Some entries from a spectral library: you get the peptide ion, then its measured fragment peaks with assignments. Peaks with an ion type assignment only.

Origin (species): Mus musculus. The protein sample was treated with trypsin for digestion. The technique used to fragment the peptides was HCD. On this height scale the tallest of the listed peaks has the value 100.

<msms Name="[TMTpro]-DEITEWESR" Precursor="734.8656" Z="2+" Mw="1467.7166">
<mz_array>158.092 159.091 175.119 245.124 262.151 420.241 549.284 577.272 662.367 725.859 763.415 807.363 892.457 920.446 1049.489 1078.534 1207.578</mz_array>
<intensity_array>16 35 36 15 100 34 25 51 24 37 16 17 77 31 87 24 52</intensity_array>
<ion>"y1-NH3" "immonium W" "y1" "y2-NH3" "y2" "b1" "b2" "y4" "b3" "precursor-H2O++" "b4" "y6" "b5" "y7" "y8" "b6" "b7"</ion>
</msms>
ID confidence: very high, 99%

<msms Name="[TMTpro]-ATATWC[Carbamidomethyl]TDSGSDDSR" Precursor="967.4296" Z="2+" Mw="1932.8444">
<mz_array>158.092 175.119 245.125 262.151 305.214 348.256 376.251 377.178 477.300 548.336 636.258 649.384 723.290 835.462 838.315 939.365 958.424 995.492 1099.395 1211.568 1285.476 1386.524 1457.562 1557.685 1558.609 1672.708</mz_array>
<intensity_array>6 10 6 100 6 7 25 24 13 14 5 17 79 9 5 7 24 7 10 30 14 15 13 10 25 31</intensity_array>
<ion>"y1-NH3" "y1" "y2-NH3" "y2" "intact tag" "a1" "b1" "y3" "b2" "b3" "y6" "b4" "y7" "b5" "y8" "y9" "precursor-H2O++" "b6" "y10" "b8" "y11" "y12" "y13" "b12" "y14" "b13"</ion>
</msms>
ID confidence: very high, 99%

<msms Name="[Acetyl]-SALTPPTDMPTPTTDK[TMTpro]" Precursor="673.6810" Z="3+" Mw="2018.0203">
<mz_array>171.113 181.097 183.076 199.108 201.087 215.139 286.176 296.161 314.135 314.171 397.208 411.187 415.219 433.251 451.320 542.228 566.347 643.276 667.394 768.442 793.907 794.408 802.912 803.413 807.388 847.484 865.495 938.427 966.541 1045.584 1063.595 1194.637</mz_array>
<intensity_array>26 10 47 21 16 24 40 11 17 58 8 56 47 32 45 38 35 7 44 24 19 24 89 100 9 8 58 8 8 8 33 8</intensity_array>
<ion>"internal TP-CO" "internal TP-H2O" "b2-H2O" "internal TP" "b2" "internal LT" "a3" "b3-H2O" "internal PTD" "b3" "b4-H2O" "internal PPTD" "b4" "y5++" "y1" "internal PPTDM" "y2" "internal PTDMPT" "y3" "y4" "y12-H2O++" "y12-H2O++ 13C" "y12++" "y12++ 13C" "b8-H2O" "y5-H2O" "y5" "b9-H2O" "y6" "y7-H2O" "y7" "y8"</ion>
</msms>
ID confidence: very high, 99%

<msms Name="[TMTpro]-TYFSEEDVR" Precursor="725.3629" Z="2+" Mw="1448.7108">
<mz_array>158.092 175.119 257.161 274.187 305.214 389.214 406.262 518.257 569.325 688.399 716.354 716.394 734.331 785.414 803.426 881.399 932.468 1044.462 1061.510 1158.528 1176.537 1275.602</mz_array>
<intensity_array>4 19 5 100 2 4 7 5 6 2 3 7 2 1 5 3 6 6 5 2 59 3</intensity_array>
<ion>"y1-NH3" "y1" "y2-NH3" "y2" "intact tag" "y3" "b1" "y4" "b2" "a3" "precursor-H2O++" "b3" "y6" "b4-H2O" "b4" "y7" "b5" "y8" "b6" "b7-H2O" "b7" "b8"</ion>
</msms>
ID confidence: very high, 99%

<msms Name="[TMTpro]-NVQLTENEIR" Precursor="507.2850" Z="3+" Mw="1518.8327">
<mz_array>175.119 203.103 228.135 231.098 244.093 288.204 305.215 391.263 417.246 419.258 490.332 492.760 501.281 514.263 518.326 531.289 618.391 642.322 646.384 660.331 743.370 744.353 759.470 761.378 856.454 874.462 985.497 1002.523</mz_array>
<intensity_array>16 5 4 4 3 18 3 3 4 100 10 3 4 3 49 27 4 5 60 33 3 3 9 82 12 60 7 4</intensity_array>
<ion>"y1" "internal TE-CO" "internal VQ" "internal TE" "internal EN" "y2" "intact tag" "a1" "y3" "b1" "a2" "y8-H2O++" "precursor-H2O+++" "y4-NH3" "b2" "y4" "a3" "y5-H2O" "b3" "y5" "y6-H2O" "y6-NH3" "b4" "y6" "y7-H2O" "y7" "y8-NH3" "y8"</ion>
</msms>
ID confidence: very high, 99%